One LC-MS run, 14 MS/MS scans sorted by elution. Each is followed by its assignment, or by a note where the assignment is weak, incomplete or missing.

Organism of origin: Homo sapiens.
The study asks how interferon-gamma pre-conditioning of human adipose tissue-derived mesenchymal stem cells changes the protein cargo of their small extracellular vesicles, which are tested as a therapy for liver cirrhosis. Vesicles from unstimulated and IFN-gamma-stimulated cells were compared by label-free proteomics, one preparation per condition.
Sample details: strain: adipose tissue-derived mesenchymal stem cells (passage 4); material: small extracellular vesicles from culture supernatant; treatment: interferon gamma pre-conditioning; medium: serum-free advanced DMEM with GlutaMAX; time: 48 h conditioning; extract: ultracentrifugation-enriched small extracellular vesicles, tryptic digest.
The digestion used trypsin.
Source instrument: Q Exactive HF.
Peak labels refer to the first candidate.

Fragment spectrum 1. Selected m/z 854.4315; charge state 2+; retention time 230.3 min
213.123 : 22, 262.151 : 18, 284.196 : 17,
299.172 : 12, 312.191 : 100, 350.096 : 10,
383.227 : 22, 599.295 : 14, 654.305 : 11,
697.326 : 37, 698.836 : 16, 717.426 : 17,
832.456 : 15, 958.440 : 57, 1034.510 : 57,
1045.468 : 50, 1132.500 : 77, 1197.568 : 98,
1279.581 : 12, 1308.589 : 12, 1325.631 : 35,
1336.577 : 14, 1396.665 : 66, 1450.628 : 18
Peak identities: 213.123 is b2 | 262.151 is y2 | 284.196 is a3 | 299.172 is int(VAQ) | 312.191 is b3 | 383.227 is b4 | 599.295 is y10++ | 698.836 is y12++ | 717.426 is y6 | 832.456 is y7 | 1034.510 is y9 | 1197.568 is y10 | 1308.589 is y11-NH3 | 1325.631 is y11 | 1396.665 is y12
Peptide call: [Formyl]-IAVAQYSDDVKVESR (85%) / another sequence or form (15%)
Modifications: formylation on the N-terminus
Molecular formula: C73H118N20O27
Monoisotopic mass: 1706.8475 Da
Precursor error: +0.5 ppm
Protein's organism: Homo sapiens
Observed mass: 1706.848 Da

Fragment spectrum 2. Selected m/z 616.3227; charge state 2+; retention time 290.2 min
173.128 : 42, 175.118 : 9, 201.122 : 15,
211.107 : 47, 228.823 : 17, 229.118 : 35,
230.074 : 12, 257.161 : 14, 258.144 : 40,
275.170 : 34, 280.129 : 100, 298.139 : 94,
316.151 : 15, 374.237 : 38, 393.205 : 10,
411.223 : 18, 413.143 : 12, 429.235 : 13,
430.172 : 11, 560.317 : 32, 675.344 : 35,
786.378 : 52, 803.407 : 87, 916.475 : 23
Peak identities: 201.122 is a2 | 211.107 is b2-H2O | 229.118 is b2 | 257.161 is y2-H2O | 258.144 is y2-NH3 | 275.170 is y2 | 298.139 is b3-H2O | 316.151 is b3 | 374.237 is y3 | 393.205 is y6-H2O++ | 411.223 is b4-H2O | 429.235 is b4 | 430.172 is int(QDW) | 560.317 is y4 | 675.344 is y5 | 786.378 is y6-NH3 | 803.407 is y6 | 916.475 is y7
Peptide call: [Formyl]-VTSIQDWVQK (90%)
Modifications: formylation on the N-terminus
Molecular formula: C55H86N14O18
Monoisotopic mass: 1230.6245 Da
Precursor error: +5.2 ppm
Protein's organism: Homo sapiens
Observed mass: 1230.631 Da

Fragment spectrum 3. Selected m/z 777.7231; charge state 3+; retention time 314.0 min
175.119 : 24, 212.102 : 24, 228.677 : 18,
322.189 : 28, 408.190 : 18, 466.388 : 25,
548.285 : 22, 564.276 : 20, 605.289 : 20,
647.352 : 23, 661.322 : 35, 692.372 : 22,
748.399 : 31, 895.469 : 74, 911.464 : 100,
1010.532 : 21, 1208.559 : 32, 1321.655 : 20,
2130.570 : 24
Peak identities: no assignments
Peptide call: no peptide assigned
Observed mass: 2330.147 Da

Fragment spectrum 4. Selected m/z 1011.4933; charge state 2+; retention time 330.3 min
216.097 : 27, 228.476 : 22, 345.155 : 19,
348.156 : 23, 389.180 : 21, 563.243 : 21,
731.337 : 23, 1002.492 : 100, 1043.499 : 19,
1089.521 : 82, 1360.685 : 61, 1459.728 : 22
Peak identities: 216.097 is b2 | 345.155 is b3-H2O | 348.156 is int(FAE) | 563.243 is b5 | 731.337 is y5-H2O | 1002.492 is y8 | 1089.521 is y9 | 1360.685 is y12 | 1459.728 is y13
Peptide call: NTFAEVTGLSPGVT[Formyl]YYFK (35%) / another sequence or form (65%)
Observed mass: 2020.972 Da

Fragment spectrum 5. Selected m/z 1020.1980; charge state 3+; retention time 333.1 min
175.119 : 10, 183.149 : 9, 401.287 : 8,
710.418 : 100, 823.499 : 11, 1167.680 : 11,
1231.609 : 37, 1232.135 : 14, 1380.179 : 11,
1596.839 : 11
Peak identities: 175.119 is y1 | 1231.609 is y22++ | 1380.179 is y25++
Peptide call: VVTPLSPPTNLHLEANPDTGVLTVSW[Oxidation]ER (15%) / VVTPLSPPTNLHLEANP[Oxidation]DTGVLTVSWER (10%) / VVTPLSP[Oxidation]PTNLHLEANPDTGVLTVSWER (5%) / VVTPLSPP[Oxidation]TNLHLEANPDTGVLTVSWER (5%) / another sequence or form (65%)
Observed mass: 3057.572 Da

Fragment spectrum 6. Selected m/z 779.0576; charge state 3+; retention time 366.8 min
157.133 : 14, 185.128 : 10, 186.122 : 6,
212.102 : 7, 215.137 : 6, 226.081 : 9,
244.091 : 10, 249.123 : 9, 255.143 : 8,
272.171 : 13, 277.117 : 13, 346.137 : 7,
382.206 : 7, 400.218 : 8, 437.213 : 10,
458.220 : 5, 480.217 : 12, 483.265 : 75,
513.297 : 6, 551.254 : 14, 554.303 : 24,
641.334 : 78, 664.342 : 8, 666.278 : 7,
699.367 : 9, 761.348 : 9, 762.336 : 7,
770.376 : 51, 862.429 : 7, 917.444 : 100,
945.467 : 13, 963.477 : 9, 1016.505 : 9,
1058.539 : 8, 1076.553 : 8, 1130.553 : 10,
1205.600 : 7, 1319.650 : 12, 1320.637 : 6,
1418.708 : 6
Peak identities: 157.133 is a2 | 185.128 is b2 | 212.102 is int(PN) | 215.137 is int(TI) | 226.081 is int(EN-H2O) | 244.091 is int(EN) | 249.123 is int(FE-CO) | 255.143 is y2-NH3 | 272.171 is y2 | 277.117 is int(FE) | 382.206 is b5-H2O | 400.218 is b5 | 458.220 is int(SAIE[Carbamidomethyl]) | 483.265 is y4 | 513.297 is b6 | 554.303 is y5 | 641.334 is y6 | 699.367 is b7 | 770.376 is y7 | 862.429 is b8 | 917.444 is y8 | 945.467 is b9-H2O | 963.477 is b9 | 1016.505 is y9 | 1058.539 is b10-H2O | 1076.553 is b10 | 1130.553 is y10 | 1205.600 is b11 | 1319.650 is b12 | 1418.708 is b13
Peptide call: ALGSAIE[Carbamidomethyl]YTIENVFESAPNPR (90%)
Modifications: carbamidomethylation on E7
Molecular formula: C103H159N27O35
Monoisotopic mass: 2334.1492 Da
Precursor error: +0.8 ppm
Protein's organism: Homo sapiens
Observed mass: 2334.151 Da

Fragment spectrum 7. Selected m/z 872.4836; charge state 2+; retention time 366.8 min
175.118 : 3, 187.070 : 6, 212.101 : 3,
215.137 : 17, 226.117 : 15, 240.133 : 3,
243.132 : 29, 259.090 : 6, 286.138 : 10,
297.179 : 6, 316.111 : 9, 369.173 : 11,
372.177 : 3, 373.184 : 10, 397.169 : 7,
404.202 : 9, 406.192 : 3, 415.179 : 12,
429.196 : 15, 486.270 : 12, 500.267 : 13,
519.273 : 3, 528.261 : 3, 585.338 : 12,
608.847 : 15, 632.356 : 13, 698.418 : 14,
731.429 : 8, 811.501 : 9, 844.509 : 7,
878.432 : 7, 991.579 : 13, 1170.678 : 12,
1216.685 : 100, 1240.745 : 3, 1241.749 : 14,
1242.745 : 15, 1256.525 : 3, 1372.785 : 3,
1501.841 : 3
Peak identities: 187.070 is int(EG) | 215.137 is a2 | 226.117 is int(PQ) | 243.132 is b2 | 259.090 is int(EE) | 286.138 is int(EGV) | 316.111 is int(EEG) | 372.177 is b3 | 373.184 is int(PQF) | 406.192 is y4 | 415.179 is int(EEGV) | 429.196 is b4 | 486.270 is int(PQFL) | 500.267 is a5 | 519.273 is y5 | 528.261 is b5 | 585.338 is int(PQFLV) | 608.847 is y11++ | 632.356 is y6 | 698.418 is int(PQFLVL) | 731.429 is y7 | 844.509 is y8 | 991.579 is y9 | 1216.685 is y11 | 1372.785 is y13
Peptide call: IEEGVPQFLVLISS[Formyl]GK (45%) / IEEGVPQFLVLIS[Formyl]SGK (45%)
Protein's organism: Homo sapiens
Observed mass: 1742.953 Da

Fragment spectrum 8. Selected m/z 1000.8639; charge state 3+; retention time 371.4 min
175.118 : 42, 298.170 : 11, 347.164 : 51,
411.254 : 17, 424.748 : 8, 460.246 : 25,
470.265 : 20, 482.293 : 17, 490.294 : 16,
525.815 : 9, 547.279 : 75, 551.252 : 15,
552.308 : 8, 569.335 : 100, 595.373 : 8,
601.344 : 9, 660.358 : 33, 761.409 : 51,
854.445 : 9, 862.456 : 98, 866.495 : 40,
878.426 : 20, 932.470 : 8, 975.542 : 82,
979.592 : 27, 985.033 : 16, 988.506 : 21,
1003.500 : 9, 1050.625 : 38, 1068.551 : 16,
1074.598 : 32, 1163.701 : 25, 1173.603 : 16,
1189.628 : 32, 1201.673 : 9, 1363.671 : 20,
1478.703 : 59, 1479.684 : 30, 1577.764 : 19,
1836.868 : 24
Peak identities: no assignments
Peptide call: not identified
Observed mass: 2999.570 Da

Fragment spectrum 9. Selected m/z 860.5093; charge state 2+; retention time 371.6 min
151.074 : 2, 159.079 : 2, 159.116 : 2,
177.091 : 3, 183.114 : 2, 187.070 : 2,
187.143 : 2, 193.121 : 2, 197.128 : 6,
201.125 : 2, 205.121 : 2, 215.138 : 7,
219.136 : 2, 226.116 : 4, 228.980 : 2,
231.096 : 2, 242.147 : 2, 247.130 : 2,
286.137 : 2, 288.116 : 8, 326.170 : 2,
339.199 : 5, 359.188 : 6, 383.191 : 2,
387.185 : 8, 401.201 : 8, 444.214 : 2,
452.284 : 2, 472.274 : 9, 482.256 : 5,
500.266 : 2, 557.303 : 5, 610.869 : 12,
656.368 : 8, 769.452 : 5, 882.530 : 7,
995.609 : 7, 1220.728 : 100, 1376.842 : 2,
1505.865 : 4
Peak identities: 187.070 is int(EG) | 187.143 is a2 | 197.128 is b2-H2O | 215.138 is b2 | 226.116 is int(PQ) | 231.096 is int(TE) | 242.147 is int(QL) | 286.137 is int(EGV) | 288.116 is int(TEG) | 326.170 is b3-H2O | 339.199 is int(PQL) | 383.191 is b4-H2O | 387.185 is int(TEGV) | 401.201 is b4 | 444.214 is y4 | 452.284 is int(PQLL) | 472.274 is a5 | 482.256 is b5-H2O | 500.266 is b5 | 557.303 is y5 | 610.869 is y11++ | 656.368 is y6 | 769.452 is y7 | 882.530 is y8 | 995.609 is y9 | 1220.728 is y11 | 1376.842 is y13 | 1505.865 is y14
Peptide call: ITEGVPQLLIVLTAD[Dehydrated]R (45%) / ITEGVPQLLIVLT[Dehydrated]ADR (40%) / another sequence or form (15%)
Protein's organism: Homo sapiens
Observed mass: 1719.004 Da

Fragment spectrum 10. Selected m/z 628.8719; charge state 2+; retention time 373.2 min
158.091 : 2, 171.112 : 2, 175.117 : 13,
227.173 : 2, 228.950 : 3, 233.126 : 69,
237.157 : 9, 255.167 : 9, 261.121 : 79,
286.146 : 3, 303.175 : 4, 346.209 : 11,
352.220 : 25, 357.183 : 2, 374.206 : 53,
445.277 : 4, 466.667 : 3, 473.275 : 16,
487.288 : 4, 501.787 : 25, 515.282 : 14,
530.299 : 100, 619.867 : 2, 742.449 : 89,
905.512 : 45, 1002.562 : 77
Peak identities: 158.091 is y1-NH3 | 171.112 is int(VA) | 175.117 is y1 | 227.173 is a2 | 233.126 is int(PY-CO) | 237.157 is b2-H2O | 255.167 is b2 | 261.121 is int(PY) | 286.146 is y2-NH3 | 303.175 is y2 | 352.220 is b3 | 357.183 is y3-NH3 | 374.206 is int(LPY) | 473.275 is y4 | 487.288 is a4 | 501.787 is y9++ | 515.282 is b4 | 530.299 is y5 | 619.867 is precursor-H2O++ | 742.449 is y7 | 905.512 is y8 | 1002.562 is y9
Peptide call: [Formyl]-LLPYIVGVAQR (90%)
Modifications: formylation on the N-terminus
Molecular formula: C59H97N15O15
Monoisotopic mass: 1255.7289 Da
Precursor error: +0.3 ppm
Protein's organism: Homo sapiens
Observed mass: 1255.729 Da

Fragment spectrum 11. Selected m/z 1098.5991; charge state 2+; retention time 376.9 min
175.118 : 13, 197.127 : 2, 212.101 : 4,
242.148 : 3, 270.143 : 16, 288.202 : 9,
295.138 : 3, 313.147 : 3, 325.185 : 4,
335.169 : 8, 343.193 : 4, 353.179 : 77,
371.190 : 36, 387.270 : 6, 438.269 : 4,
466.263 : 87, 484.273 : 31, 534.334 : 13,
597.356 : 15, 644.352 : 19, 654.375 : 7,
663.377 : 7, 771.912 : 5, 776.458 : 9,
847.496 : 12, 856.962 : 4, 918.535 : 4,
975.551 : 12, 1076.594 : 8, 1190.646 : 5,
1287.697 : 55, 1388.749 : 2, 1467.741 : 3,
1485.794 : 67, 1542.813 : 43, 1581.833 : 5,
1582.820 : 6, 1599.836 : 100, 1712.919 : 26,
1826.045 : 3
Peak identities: 175.118 is y1 | 212.101 is int(PN) | 242.148 is a2 | 270.143 is b2 | 288.202 is y2 | 295.138 is int(TPN-H2O) | 313.147 is int(TPN) | 325.185 is int(LGGP) | 343.193 is a3 | 353.179 is b3-H2O | 371.190 is b3 | 387.270 is y3 | 466.263 is b4-H2O | 484.273 is b4 | 534.334 is y4 | 597.356 is b5 | 644.352 is y12++ | 654.375 is b6 | 663.377 is y5 | 771.912 is y15++ | 776.458 is y6 | 847.496 is y7 | 856.962 is y17++ | 918.535 is y8 | 975.551 is y9 | 1076.594 is y10 | 1190.646 is y11 | 1287.697 is y12 | 1388.749 is y13 | 1485.794 is y14 | 1542.813 is y15 | 1581.833 is y16-H2O | 1582.820 is y16-NH3 | 1599.836 is y16 | 1712.919 is y17
Peptide call: [Formyl]-QLTLLGGPTPNTGAALEFVLR (90%)
Modifications: formylation on the N-terminus
Molecular formula: C99H162N26O30
Monoisotopic mass: 2195.1950 Da
Precursor error: -5.2 ppm
Protein's organism: Homo sapiens
Observed mass: 2195.184 Da

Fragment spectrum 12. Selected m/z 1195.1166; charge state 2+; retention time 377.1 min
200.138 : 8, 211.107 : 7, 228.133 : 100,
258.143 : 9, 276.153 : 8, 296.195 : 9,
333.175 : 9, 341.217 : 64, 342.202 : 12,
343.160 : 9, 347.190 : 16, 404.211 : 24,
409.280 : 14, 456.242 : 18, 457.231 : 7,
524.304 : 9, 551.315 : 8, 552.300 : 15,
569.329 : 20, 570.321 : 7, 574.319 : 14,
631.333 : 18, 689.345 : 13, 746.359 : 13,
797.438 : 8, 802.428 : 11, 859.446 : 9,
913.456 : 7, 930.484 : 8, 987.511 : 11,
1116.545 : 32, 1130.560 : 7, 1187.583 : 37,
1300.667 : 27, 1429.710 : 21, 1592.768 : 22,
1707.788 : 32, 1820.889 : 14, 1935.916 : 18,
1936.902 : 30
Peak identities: 200.138 is a2 | 211.107 is b2-NH3 | 228.133 is b2 | 258.143 is y2-H2O | 276.153 is y2 | 341.217 is b3 | 342.202 is int(LLD) | 343.160 is int(LDN) | 347.190 is y3 | 456.242 is int(NLLD) | 551.315 is b5-H2O | 552.300 is b5-NH3 | 569.329 is b5 | 574.319 is y5 | 689.345 is y6 | 797.438 is b7 | 802.428 is y7 | 913.456 is y8-NH3 | 930.484 is y8 | 1116.545 is y9 | 1187.583 is y10 | 1300.667 is y11 | 1429.710 is y12 | 1592.768 is y13 | 1707.788 is y14 | 1820.889 is y15 | 1935.916 is y16
Peptide call: LNLLDLDYELAE[Carbamidomethyl]QLDNIAEK (70%) / another sequence or form (30%)
Observed mass: 2388.219 Da

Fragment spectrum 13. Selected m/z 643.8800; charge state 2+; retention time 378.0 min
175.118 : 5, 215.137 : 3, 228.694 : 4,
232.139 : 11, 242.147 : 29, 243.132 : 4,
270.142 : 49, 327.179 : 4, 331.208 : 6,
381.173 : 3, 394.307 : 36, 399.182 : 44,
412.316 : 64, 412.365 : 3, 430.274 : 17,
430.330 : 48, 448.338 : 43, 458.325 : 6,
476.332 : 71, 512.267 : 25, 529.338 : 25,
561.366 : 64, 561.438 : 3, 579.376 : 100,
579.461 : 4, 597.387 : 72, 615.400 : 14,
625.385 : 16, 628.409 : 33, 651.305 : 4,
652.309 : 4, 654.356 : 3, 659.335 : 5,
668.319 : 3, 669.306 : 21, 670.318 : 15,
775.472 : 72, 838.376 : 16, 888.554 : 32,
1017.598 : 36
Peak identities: 175.118 is y1 | 232.139 is y2 | 242.147 is a3 | 270.142 is b3 | 331.208 is y3 | 381.173 is b4-H2O | 399.182 is b4 | 430.274 is y4 | 512.267 is b5 | 529.338 is y5 | 628.409 is y6 | 659.335 is b6 | 775.472 is y7 | 888.554 is y8 | 1017.598 is y9
Peptide call: [Formyl]-AGIEIFVVVVGR (85%) / another sequence or form (15%)
Modifications: formylation on the N-terminus
Molecular formula: C60H99N15O16
Monoisotopic mass: 1285.7394 Da
Precursor error: +4.7 ppm
Protein's organism: Homo sapiens
Observed mass: 1285.745 Da

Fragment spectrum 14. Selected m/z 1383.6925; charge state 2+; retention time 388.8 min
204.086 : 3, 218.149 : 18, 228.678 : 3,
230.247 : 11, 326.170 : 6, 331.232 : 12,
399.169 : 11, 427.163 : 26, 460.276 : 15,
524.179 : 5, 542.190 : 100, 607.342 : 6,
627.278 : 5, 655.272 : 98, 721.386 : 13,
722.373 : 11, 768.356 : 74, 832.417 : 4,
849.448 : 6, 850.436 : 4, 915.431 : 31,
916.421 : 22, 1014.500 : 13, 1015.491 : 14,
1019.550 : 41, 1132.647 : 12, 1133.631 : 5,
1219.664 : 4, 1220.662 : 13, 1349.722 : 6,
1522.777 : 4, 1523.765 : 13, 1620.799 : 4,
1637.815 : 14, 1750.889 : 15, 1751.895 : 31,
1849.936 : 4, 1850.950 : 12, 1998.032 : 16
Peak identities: 218.149 is y2 | 326.170 is int(PID) | 331.232 is y3 | 460.276 is y4 | 607.342 is y5 | 721.386 is y6 | 832.417 is y7-NH3 | 849.448 is y7 | 1019.550 is y9 | 1132.647 is y10 | 1219.664 is y11 | 1220.662 is y11 M+1 | 1522.777 is y14 | 1620.799 is y15-NH3 | 1637.815 is y15 | 1750.889 is y16 | 1751.895 is y16 M+1 | 1849.936 is y17 | 1850.950 is y17 M+1
Peptide call: C[Carbamidomethyl]GPIDLLFVLDSSESIGLQNFEIAK with an M+1 precursor (15%) / C[Carbamidomethyl]GPIDLLFVLDSSESIGLQN[Deamidated]FEIAK (10%) / C[Carbamidomethyl]GPIDLLFVLDSSESIGLQ[Deamidated]NFEIAK (10%) / another sequence or form (65%)
Observed mass: 2765.370 Da (M+1 peak)